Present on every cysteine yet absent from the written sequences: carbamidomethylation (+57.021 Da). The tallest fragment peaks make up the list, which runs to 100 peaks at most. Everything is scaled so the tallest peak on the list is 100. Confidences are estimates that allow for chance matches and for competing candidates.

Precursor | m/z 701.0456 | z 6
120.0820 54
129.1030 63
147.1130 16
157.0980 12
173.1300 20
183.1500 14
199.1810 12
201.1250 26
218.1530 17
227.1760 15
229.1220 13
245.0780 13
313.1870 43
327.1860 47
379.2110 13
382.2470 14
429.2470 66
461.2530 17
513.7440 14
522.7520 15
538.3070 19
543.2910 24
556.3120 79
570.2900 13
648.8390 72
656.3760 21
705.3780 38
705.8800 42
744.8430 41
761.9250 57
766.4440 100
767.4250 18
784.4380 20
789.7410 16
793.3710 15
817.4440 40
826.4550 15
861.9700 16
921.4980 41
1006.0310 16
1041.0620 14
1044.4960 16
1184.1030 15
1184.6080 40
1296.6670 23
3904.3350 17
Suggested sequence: SSKPGVPLISPPPHHDIYSIEDLAQLIFDLHQINPNAK
Reliability: 90%
Monoisotopic mass: 4200.2008 Da; Precursor mass error: +6.9 ppm; Backbone bonds with an ion: 15 of 37; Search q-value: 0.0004; Residues whose order the peaks leave open: S1-G5, I9-D22, L23-Q25, F28-L30, P35-N36
Identified fragments: [(766.4440, "b8"), (556.3120, "b6"), (648.8390, "y11++"), (429.2470, "y4"), (129.1030, "y1-H2O"), (761.9250, "y13++"), (120.0820, "imm(F)"), (327.1860, "b7++"), (313.1870, "internal SKP"), (705.8800, "y12++ isotope"), (921.4980, "y8"), (817.4440, "y14-NH3++"), (1184.6080, "b22++ isotope"), (705.3780, "y12++"), (201.1250, "y2-NH3"), (543.2910, "y5"), (1296.6670, "y11"), (656.3760, "y6"), (784.4380, "y7"), (538.3070, "b6-H2O"), (461.2530, "y8++"), (218.1530, "y2"), (147.1130, "y1"), (789.7410, "b22+++"), (1184.1030, "b22++"), (227.1760, "internal LI"), (382.2470, "internal KPGV"), (379.2110, "internal LHQ"), (245.0780, "internal ED"), (229.1220, "b5++"), (157.0980, "internal GV"), (199.1810, "internal LI-CO")]

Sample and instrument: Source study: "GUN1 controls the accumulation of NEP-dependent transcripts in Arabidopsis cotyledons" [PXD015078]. The material is from Arabidopsis thaliana. Recorded for this sample: strain: Col-0; genotype: wild type; material: seedlings (cotyledons); treatment: none (no lincomycin); time: 6 days after sowing; extract: soluble protein fraction. The protein sample was treated with trypsin for digestion. MS instrument: Q Exactive.